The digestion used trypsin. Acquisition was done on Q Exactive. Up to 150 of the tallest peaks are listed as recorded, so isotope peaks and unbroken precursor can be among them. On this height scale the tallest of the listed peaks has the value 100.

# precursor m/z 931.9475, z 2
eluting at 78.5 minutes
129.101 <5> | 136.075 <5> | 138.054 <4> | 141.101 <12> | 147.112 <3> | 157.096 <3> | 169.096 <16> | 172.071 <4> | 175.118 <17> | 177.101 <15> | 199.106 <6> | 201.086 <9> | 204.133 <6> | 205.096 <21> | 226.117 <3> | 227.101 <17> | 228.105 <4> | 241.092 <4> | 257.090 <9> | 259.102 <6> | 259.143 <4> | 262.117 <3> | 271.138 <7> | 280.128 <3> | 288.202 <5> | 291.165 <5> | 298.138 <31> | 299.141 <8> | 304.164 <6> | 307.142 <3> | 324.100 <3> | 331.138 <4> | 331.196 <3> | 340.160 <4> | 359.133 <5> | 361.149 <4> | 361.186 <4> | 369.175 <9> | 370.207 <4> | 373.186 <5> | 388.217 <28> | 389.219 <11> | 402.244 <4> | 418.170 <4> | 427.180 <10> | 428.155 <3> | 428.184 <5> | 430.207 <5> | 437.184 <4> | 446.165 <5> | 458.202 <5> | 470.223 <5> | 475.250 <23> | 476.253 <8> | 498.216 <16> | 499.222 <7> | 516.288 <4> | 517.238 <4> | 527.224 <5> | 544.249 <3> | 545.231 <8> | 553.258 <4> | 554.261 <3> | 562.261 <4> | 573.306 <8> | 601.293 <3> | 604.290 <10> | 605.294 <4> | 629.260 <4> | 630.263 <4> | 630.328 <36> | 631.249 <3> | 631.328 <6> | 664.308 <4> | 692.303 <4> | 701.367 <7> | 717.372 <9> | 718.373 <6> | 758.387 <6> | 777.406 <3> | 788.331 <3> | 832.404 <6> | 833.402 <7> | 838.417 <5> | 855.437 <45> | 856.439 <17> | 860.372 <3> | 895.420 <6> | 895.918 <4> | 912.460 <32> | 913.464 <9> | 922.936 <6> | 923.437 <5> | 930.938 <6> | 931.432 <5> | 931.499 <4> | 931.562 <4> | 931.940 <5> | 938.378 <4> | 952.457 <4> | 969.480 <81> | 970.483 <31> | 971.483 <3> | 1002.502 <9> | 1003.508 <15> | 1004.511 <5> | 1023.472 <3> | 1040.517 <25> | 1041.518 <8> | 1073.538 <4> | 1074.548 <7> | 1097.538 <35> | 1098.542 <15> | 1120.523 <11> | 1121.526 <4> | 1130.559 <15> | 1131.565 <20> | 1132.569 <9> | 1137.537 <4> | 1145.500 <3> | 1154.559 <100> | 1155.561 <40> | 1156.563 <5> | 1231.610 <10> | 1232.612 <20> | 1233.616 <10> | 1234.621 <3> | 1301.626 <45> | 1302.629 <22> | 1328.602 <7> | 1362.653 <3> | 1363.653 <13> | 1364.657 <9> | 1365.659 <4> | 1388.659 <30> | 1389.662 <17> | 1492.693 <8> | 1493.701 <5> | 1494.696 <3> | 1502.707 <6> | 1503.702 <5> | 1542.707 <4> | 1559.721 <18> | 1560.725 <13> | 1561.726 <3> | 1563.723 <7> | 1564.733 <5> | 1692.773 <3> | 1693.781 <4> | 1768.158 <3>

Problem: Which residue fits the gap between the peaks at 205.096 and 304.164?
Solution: The spacing of 99.068 matches valine (V), whose residue mass is 99.068.

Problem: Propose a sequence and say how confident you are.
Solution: GFVGNSFGGAGGPGAGGNNIR
ID confidence: confident

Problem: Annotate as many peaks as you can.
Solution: 129.10 VG-CO internal, 157.10 VG internal, 172.07 GN internal, 175.12 y(1), 177.10 a(2), 205.10 b(2), 226.12 PGA internal, 241.09 GNS-H2O internal, 259.10 GNS internal, 262.12 FGG internal, 271.14 VGN internal, 288.20 y(2), 304.16 b(3), 340.16 PGAGG internal, 361.19 b(4), 402.24 y(3), 458.20 b(5)-NH3, 516.29 y(4), 544.25 b(6)-H2O, 545.23 b(6)-NH3, 562.26 b(6), 573.31 y(5), 630.33 y(6), 631.33 y(6) isotope, 692.30 b(7)-NH3, 701.37 y(7), 758.39 y(8), 838.42 y(9)-NH3, 855.44 y(9), 856.44 y(9) isotope, 912.46 y(10), 913.46 y(10) isotope, 922.94 precursor-H2O 2+, 923.44 precursor-H2O 2+ isotope, 931.94 precursor 2+, 952.46 y(11)-NH3, 969.48 y(11), 970.48 y(11) isotope, 971.48 y(11) 2nd isotope, 1040.52 y(12), 1041.52 y(12) isotope, 1097.54 y(13), 1098.54 y(13) isotope, 1137.54 y(14)-NH3, 1145.50 b(14)-NH3, 1154.56 y(14), 1155.56 y(14) isotope, 1156.56 y(14) 2nd isotope, 1301.63 y(15), 1302.63 y(15) isotope, 1388.66 y(16), 1389.66 y(16) isotope, 1502.71 y(17), 1503.70 y(17) isotope, 1542.71 y(18)-NH3, 1559.72 y(18), 1560.73 y(18) isotope, 1561.73 y(18) 2nd isotope
Another precursor seems to contribute: APEAEMTGAGIDIESPSGK, charge 2, m/z 930.43; its peaks: 147.11 y(1), 169.10 b(2), 204.13 y(2), 291.17 y(3), 298.14 b(3), 369.18 b(4), 388.22 y(4), 475.25 y(5), 498.22 b(5), 604.29 y(6), 629.26 b(6), 717.37 y(7), 832.40 y(8), 1002.50 y(10), 1073.54 y(11), 1130.56 y(12), 1231.61 y(13), 1362.65 y(14)